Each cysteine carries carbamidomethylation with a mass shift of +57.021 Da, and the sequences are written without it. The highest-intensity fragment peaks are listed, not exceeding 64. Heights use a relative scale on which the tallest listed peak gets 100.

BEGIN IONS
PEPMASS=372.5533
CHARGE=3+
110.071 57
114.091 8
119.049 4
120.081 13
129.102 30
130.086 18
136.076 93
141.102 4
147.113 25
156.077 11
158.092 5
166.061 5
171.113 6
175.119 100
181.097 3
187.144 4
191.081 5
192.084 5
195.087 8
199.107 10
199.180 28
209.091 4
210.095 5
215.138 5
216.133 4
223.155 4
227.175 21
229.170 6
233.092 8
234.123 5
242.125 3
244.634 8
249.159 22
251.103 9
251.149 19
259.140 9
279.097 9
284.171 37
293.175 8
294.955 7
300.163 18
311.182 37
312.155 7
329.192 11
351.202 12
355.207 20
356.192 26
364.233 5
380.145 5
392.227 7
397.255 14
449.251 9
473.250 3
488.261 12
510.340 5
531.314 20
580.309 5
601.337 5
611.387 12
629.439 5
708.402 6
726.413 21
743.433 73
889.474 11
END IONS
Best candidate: ILYDTLIHK - probable or ILYDTLLHK - outside chance
The sequence fits with Ile and with Leu.
Mods: none
Formula: C53H86N12O14
Monoisotopic mass: 1114.6386 Da
Backbone bonds with an ion: 7 of 8
Peak identities (top candidate):
- imm H, 110.071
- y(1)-H2O+, 129.102
- y(1)-NH3+, 130.086
- imm Y, 136.076
- y(1)+, 147.113
- a(2)+, 199.180
- b(2)+, 227.175
- y(2)+, 284.171
- internal LIH, 364.233
- internal YDT, 380.145
- y(3)+, 397.255
- y(4)+, 510.340
- y(5)+, 611.387
- y(6)-H2O+, 708.402
- y(6)+, 726.413
- y(7)+, 889.474

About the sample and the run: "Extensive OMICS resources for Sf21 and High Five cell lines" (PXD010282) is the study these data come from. Species listed for the study: Spodoptera frugiperda and Trichoplusia ni. Sample conditions: strain: Sf21; material: cells; extract: tryptic peptides, high pH reversed-phase prefractionated; method: MaxQuant Andromeda peak list, HCD FTMS. The digesting enzyme was trypsin. These are deconvoluted peaks, so an ion of higher charge, the precursor included, can appear at its 1+ m/z.